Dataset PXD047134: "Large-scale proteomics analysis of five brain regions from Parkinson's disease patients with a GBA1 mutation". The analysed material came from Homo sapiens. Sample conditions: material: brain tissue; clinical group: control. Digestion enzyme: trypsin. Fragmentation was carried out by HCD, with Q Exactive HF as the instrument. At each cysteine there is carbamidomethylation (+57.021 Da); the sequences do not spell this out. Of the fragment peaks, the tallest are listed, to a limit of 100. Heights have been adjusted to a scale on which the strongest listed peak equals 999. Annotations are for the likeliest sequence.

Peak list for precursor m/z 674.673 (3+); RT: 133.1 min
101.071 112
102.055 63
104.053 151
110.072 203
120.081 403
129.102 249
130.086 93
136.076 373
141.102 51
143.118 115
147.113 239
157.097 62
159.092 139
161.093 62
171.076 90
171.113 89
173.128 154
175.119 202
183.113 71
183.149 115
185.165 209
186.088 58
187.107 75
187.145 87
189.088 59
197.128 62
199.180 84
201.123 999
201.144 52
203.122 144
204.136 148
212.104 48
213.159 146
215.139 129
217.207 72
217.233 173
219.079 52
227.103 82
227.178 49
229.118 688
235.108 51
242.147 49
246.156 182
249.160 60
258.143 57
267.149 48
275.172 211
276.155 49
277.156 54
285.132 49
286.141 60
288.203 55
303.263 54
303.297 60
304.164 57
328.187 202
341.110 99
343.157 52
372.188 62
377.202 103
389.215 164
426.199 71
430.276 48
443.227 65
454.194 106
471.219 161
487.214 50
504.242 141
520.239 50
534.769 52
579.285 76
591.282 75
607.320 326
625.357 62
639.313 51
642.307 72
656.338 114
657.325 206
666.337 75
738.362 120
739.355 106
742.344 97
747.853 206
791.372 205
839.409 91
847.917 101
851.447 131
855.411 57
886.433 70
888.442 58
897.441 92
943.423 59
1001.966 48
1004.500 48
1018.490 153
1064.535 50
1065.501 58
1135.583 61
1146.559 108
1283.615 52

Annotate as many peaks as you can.
101.071 = Imm-Q | 102.055 = Imm-E | 104.053 = Imm-M | 110.072 = Imm-H | 129.102 = y1-H2O | 130.086 = y1-NH3 | 136.076 = Imm-Y | 147.113 = y1 | 201.123 = a2 | 229.118 = b2 | 258.143 = y2-H2O | 276.155 = y2 | 328.187 = b3 | 377.202 = y3 | 579.285 = y5 | 625.357 = b6 | 642.307 = y10^2+ | 742.344 = y6 | 747.853 = y12^2+ | 791.372 = y13^2+ | 839.409 = y14-NH3^2+ | 847.917 = y14^2+ | 888.442 = y15-H2O^2+ | 897.441 = y15^2+ | 1018.490 = y8 | 1146.559 = y9 | 1283.615 = y10

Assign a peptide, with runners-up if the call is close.
1. DLVLSPNHQYLYAMTEK, 0.99

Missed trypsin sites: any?
Missed cleavages: none.

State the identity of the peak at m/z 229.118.
Ion b2 is the peak at m/z 229.118: the first 2 residues (DL), charge 1+.

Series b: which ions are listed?
b2, b3 and b6.